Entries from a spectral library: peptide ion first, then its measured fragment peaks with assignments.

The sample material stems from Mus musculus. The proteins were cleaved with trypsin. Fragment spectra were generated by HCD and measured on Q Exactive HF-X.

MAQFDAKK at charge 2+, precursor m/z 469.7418
<peaks>
70.066,"2590"
72.081,"1537"
74.061,"593"
84.045,"1725" Imm-Q-NH3
84.081,"3532" Imm-K-NH3
86.097,"3781"
101.072,"4216" Imm-Q
104.053,"9999" Imm-M
110.072,"3964"
129.102,"8442" y1-H2O+
147.113,"3674" y1+
175.090,"8183" a2+
200.104,"1161"
200.139,"1567"
203.085,"3371" b2+
226.155,"2438"
244.166,"9218"
275.209,"1096" y2+
324.153,"1302"
342.166,"4480"
346.246,"1821" y3+
357.226,"1363"
360.191,"1970" y6-NH3++
373.208,"4892"
452.249,"1466"
511.272,"454"
534.247,"423"
541.771,"592"
576.307,"440"
599.299,"409"
606.285,"414"
608.340,"2866" y5+
610.300,"622"
694.369,"801"
718.387,"507" y6-H2O+
719.374,"1776" y6-NH3+
720.362,"951"
736.401,"2763" y6+
763.372,"1297"
807.437,"3027" y7+
</peaks>
P(correct): 0.99

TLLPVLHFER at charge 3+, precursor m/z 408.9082
<peaks>
86.097,"3071" Imm-L/I
98.097,"128"
101.071,"984"
169.133,"3408"
175.119,"1158" y1+
187.144,"9999" a2+
197.129,"2459" b2-H2O+
211.144,"762" LP internal
215.139,"2710" b2+
251.150,"384" LH internal
294.647,"594" y4++
299.837,"148" y7+++
304.162,"263" y2+
310.151,"112"
310.212,"821" b3-H2O+
351.191,"771" y5++
400.724,"346" y6++
449.250,"2939" y7++
451.229,"1132" y3+
505.792,"343" y8++
571.265,"141" y4-NH3+
588.288,"2362" y4+
701.372,"3086" y5+
800.440,"1456" y6+
802.438,"102"
897.492,"879" y7+
</peaks>
P(correct): 0.99

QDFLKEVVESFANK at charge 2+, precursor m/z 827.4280
<peaks>
120.081,"4672" Imm-F
129.102,"7768" y1-H2O+
147.113,"2012" y1+
199.181,"4204"
217.082,"2007"
226.119,"6098"
227.176,"2644"
244.092,"3322" b2+
261.156,"4209" y2+
274.187,"9999"
311.208,"3703"
330.166,"3742"
332.194,"2359" y3+
339.203,"5468"
391.161,"5253" b3+
425.239,"2661"
443.249,"5102"
454.229,"2612"
486.268,"5605"
556.335,"1793"
566.293,"2265" y5+
567.308,"2190"
585.334,"2499"
666.382,"1903"
770.939,"2380"
771.436,"6152"
794.403,"2134" y7+
818.920,"4543" prec-NH3++
875.493,"7314"
900.479,"2348"
987.509,"8031"
988.573,"5947"
1022.516,"3003" y9+
1087.650,"2756"
1100.592,"6357"
1150.611,"2527" y10+
1202.671,"5278"
1315.756,"2368"
1429.752,"2394"
1443.815,"1931"
</peaks>
P(correct): 0.99